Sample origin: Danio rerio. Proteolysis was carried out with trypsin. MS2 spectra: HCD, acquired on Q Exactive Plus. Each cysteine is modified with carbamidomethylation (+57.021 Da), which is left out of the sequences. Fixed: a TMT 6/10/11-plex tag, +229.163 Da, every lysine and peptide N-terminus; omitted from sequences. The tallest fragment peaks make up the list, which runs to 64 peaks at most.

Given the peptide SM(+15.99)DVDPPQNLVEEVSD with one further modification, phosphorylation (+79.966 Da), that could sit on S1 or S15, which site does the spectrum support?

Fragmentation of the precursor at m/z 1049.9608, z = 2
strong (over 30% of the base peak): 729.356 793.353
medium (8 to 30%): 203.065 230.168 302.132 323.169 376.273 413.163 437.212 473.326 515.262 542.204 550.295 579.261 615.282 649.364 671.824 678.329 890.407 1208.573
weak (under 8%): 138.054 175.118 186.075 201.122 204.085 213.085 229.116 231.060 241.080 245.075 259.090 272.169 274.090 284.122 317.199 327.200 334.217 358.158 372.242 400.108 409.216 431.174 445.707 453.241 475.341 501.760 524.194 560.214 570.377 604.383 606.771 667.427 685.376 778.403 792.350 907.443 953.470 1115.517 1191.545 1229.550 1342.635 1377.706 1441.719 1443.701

So it is S15: SM(+15.99)DVDPPQNLVEEVS(+79.97)D. The ions b3 at 579.261, b5 at 793.353 and b6 at 890.407 fit S15 and not S1.

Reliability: 99%
Assignments:
m/z 203.065: y2-H3PO4
m/z 230.168: intact tag
m/z 302.132: y3-H3PO4
m/z 317.199: b1
m/z 323.169: PPQ internal
m/z 327.200: NLV internal
m/z 358.158: VEE internal
m/z 400.108: y3
m/z 431.174: y4-H3PO4
m/z 437.212: PPQN internal
m/z 453.241: PQNL internal
m/z 515.262: b3-CH4SO
m/z 550.295: PPQNL internal
m/z 560.214: y5-H3PO4
m/z 579.261: b3
m/z 649.364: PPQNLV internal
m/z 678.329: b4
m/z 729.356: b5-CH4SO
m/z 793.353: b5
m/z 890.407: b6
m/z 1115.517: b8
m/z 1208.573: y11-H3PO4
m/z 1229.550: b9
m/z 1342.635: b10
m/z 1377.706: b11-CH4SO
m/z 1441.719: b11